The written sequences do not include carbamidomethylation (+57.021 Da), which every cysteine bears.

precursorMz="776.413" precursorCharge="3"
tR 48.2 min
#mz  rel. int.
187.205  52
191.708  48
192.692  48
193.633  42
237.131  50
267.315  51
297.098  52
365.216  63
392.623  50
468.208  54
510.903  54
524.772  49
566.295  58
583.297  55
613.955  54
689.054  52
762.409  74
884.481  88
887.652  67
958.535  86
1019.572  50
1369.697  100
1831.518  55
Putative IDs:
  APSAAPAPVPVPASETPSAADKPAK, 60%
Precursor neutral mass: 2326.217 Da
Assigned peaks:
365.216  internal PAPV
566.295  b7
762.409  b9
884.481  y9
958.535  b11
1369.697  y14

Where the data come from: Sample: Sparus aurata. Sample details: material: liver; trial: overcrowding; time: 54 days. enzyme=trypsin. The mass spectrometer was Q Exactive.